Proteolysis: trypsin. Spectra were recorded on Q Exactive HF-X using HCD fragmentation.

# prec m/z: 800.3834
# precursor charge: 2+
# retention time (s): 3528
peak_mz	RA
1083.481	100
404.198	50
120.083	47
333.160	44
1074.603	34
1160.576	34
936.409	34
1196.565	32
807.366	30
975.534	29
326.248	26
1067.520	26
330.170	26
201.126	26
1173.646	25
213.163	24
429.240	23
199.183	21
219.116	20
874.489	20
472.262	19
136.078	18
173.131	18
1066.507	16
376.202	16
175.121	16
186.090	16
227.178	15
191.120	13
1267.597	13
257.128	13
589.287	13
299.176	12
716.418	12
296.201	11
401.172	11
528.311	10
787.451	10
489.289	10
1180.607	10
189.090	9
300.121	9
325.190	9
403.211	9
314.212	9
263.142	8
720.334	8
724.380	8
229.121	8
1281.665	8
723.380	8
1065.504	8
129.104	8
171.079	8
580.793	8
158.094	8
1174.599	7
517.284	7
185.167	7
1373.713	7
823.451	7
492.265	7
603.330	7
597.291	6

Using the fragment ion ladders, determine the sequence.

Charge 2+ and m/z 800.3834 put the neutral mass of the precursor at 1598.752 Da.

The y series is read from the C-terminus and starts from water plus a proton (19.018):
y1 175.121: +156.103 = R
y3 403.211: +228.090 = maybe M + P, or N + N; order not shown
y4 589.287: +186.076 = W
y5 720.334: +131.047 = M
y6 807.366: +87.032 = S
y7 936.409: +129.043 = E
y8 1083.481: +147.072 = F
y9 1196.565: +113.084 = L/I
y10 1267.597: +71.032 = A
Last y -> MH+ (whole peptide): 332.16 = an open gap

b fragments, read from the N-terminus, starting with one proton (1.007):
b2 219.116: +218.109 = maybe A + F; order not shown
b3 333.160: +114.044 = N
b4 404.198: +71.038 = A
b5 517.284: +113.086 = L/I

Partial sequence: (218.109 Da)NALFESMW(228.090 Da)R. L = Leu or Ile.

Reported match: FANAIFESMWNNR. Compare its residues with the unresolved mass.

The gap of 218.109 is FA, calculated 218.106.
The gap of 228.090 is NN, calculated 228.086.
The peptide's calculated mass is 1598.730 Da.

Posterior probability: 99%
Fragment annotation: 120.083 imm(F), 158.094 y1-NH3, 175.121 y1, 191.120 a2, 219.116 b2, 257.128 internal ANA, 299.176 internal NAI, 333.160 b3, 376.202 a4, 403.211 y3, 404.198 b4, 489.289 a5, 517.284 b5, 589.287 y4, 720.334 y5, 807.366 y6, 936.409 y7, 1083.481 y8, 1196.565 y9, 1267.597 y10